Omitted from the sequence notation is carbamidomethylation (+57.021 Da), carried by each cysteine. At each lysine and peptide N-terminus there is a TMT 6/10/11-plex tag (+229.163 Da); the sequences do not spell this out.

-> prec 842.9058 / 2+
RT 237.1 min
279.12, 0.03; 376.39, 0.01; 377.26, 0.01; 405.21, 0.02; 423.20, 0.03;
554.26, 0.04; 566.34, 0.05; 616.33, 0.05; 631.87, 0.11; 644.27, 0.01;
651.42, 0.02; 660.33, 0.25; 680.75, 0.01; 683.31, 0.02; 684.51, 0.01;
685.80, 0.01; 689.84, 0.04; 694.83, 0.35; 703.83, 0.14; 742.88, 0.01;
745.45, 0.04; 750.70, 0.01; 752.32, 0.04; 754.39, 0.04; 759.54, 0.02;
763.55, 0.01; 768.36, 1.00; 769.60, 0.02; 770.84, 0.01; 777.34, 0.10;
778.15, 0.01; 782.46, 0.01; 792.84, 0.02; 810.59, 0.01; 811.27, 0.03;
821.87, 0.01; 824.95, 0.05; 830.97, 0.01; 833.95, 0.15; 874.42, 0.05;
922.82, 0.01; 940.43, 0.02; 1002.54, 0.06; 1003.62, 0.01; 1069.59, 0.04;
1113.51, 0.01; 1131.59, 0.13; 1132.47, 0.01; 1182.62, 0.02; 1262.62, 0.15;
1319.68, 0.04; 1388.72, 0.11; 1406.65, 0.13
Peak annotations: 279.12 y2, 423.20 y4, 554.26 y5, 616.33 b3, 745.45 b4, 811.27 y7, 833.95 prec-H2O++, 874.42 b5, 940.43 y8, 1002.54 b6, 1003.62 b6 M+1, 1069.59 y9, 1113.51 b7-H2O, 1131.59 b7, 1132.47 b7 M+1, 1262.62 b8, 1319.68 b9, 1388.72 b10-H2O, 1406.65 b10
Candidates, best first:
  SWIEEQEMGSFL (99%)
Molecular formula: C73[13C]4H114N15[15N]O24S
Calculated monoisotopic mass: 1683.8017 Da
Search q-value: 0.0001
Taxon: Rattus norvegicus
Precursor neutral mass: 1683.797 Da
Cleavage: one end was not made by the enzyme
Order not fixed by the main ion series: S1-I3, F11-L12

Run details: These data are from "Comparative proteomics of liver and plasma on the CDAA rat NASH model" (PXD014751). Derived from Rattus norvegicus. Experimental condition: strain: Han Wistar (RjHan:WI); time: 12 weeks on diet; diet: CDAA and CSAA animals mixed in one TMT plex. Enzyme used for proteolysis: trypsin. Instrument: Orbitrap Fusion Lumos; fragmentation: CID. Fragment masses are of low resolution, good to about 0.5 m/z.